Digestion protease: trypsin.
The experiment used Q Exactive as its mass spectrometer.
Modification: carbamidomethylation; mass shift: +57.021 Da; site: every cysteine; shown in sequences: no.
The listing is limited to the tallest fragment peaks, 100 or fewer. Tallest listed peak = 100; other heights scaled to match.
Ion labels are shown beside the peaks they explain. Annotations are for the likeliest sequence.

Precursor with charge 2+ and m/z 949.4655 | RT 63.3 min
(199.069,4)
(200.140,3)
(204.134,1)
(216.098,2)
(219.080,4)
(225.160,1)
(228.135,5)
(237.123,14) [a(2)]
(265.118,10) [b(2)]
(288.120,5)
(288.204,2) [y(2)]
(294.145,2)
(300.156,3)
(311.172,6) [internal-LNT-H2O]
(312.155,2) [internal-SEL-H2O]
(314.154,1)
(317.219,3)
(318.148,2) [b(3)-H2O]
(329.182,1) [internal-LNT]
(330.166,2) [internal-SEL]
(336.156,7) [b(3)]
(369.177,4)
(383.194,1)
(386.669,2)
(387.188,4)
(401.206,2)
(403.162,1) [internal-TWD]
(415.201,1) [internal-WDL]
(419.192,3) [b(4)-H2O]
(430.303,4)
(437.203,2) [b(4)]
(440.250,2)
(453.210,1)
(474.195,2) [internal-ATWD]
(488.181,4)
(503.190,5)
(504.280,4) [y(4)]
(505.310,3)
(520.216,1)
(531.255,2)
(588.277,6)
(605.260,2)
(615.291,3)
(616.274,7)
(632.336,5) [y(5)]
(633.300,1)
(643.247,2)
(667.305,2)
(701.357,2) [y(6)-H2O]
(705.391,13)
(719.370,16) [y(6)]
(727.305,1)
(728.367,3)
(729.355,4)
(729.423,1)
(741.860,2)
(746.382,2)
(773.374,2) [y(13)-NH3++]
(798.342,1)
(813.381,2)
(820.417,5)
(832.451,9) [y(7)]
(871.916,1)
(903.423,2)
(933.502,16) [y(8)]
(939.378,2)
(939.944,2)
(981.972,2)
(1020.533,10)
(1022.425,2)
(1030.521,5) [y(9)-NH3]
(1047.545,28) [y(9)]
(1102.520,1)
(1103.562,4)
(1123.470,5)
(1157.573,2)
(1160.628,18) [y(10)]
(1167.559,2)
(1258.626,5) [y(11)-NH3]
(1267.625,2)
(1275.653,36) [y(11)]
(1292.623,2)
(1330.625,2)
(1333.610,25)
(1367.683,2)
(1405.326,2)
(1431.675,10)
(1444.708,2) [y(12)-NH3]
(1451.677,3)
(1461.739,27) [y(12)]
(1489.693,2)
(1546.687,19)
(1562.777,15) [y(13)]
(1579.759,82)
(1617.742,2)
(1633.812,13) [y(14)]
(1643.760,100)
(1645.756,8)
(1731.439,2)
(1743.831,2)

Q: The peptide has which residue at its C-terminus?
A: Arginine (R)

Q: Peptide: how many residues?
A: 16 residues long.

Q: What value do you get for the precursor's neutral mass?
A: 1896.916 Da, where the mass equals 2 times (m/z − 1.00728).

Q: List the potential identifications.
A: TYATWDLNTLSQSELR
Probability correct: 0.99

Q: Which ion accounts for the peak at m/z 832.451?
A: m/z 832.451 is due to y(7), that is, the last 7 residues (LSQSELR), charge 1+.

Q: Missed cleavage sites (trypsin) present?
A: None.

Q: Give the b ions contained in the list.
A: b2, b3 and b4.

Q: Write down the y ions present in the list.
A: y2, y4, y5, y6, y7, y8, y9, y10, y11, y12, y13 and y14.